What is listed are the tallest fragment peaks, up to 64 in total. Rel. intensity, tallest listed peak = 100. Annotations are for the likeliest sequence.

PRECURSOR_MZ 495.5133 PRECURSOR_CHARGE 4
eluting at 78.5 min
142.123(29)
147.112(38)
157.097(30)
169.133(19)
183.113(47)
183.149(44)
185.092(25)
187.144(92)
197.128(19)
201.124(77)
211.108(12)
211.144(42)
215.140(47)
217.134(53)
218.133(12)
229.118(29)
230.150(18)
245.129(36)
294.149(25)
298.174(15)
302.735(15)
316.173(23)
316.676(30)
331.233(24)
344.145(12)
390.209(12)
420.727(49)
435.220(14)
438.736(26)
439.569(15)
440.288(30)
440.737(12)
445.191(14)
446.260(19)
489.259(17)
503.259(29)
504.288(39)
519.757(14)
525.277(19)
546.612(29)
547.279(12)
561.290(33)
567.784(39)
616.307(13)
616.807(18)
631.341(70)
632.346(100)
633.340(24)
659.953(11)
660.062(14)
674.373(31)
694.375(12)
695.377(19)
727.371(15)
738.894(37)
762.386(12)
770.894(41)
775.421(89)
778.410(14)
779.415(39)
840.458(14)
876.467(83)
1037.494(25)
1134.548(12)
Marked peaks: 147.112 is y1, 294.149 is y2, 504.288 is y4, 633.340 is y5, 727.371 is y12²⁺, 770.894 is y13²⁺, 546.612 is y14³⁺, 229.118 is b2, 230.150 is y2-CH4SO, 390.209 is y3-NH3, 440.288 is y4-CH4SO, 616.307 is y5-NH3, 695.377 is y12-CH4SO²⁺, 738.894 is y13-CH4SO²⁺, 762.386 is y13-NH3²⁺, 211.108 is b2-H2O, 201.124 is a2
Candidates, best first:
* EVLPSGELRVEHEPIM(ox)K (near certain)
Modified residues: oxidation on M16
Chemical formula: C86H143N23O28S
Share of listed intensity explained: 24%
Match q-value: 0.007
Organism: Caenorhabditis elegans
Order not fixed by the main ion series: E1-V2, G6-H12, P14-I15

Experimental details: The study's record names Caenorhabditis elegans and Homo sapiens. Enzyme: trypsin. MS/MS on Q Exactive HF, fragmentation by HCD.